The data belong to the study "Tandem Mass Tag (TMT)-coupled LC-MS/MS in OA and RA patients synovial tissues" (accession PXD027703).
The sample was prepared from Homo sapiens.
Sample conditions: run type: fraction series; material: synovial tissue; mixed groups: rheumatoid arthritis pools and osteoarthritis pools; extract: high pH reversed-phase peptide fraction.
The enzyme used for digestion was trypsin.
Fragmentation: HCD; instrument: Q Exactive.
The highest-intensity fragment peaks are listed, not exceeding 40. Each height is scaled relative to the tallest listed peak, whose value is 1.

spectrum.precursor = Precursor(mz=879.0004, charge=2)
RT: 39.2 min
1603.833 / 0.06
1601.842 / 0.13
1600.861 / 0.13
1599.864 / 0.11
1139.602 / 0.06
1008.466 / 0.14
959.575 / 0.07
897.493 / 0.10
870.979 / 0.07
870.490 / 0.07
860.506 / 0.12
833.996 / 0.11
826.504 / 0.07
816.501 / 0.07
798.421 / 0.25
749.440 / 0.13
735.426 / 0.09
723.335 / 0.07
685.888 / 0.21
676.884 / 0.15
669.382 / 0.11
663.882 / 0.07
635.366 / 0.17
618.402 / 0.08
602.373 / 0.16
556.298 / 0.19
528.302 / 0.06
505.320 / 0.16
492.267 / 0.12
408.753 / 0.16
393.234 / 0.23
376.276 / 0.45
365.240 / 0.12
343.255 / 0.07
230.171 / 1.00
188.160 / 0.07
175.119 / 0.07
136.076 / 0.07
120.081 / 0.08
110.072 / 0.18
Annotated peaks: {"376.276": "y1", "505.320": "y2", "618.402": "y3", "860.506": "y5", "959.575": "y6", "393.234": "b1", "556.298": "b2", "669.382": "b3", "798.421": "b4", "897.493": "b5", "1139.602": "b7", "365.240": "a1", "528.302": "a2", "870.490": "prec-NH3²⁺", "136.076": "imm(Y)", "230.171": "intact tag"}
First choice: [TMT6plex]-YYLEVNQLEK[TMT6plex] [99%]
Modifications: a TMT 6/10/11-plex tag on the N-terminus and a TMT 6/10/11-plex tag on K10
Molecular formula: C76[13C]8H131N15[15N]2O23
Intensity explained: 54%
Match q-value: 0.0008
Species: Homo sapiens
Measured neutral mass: 1755.986 Da
Cleavage: one end was not made by the enzyme
Stretches of unproven order: N6-Q7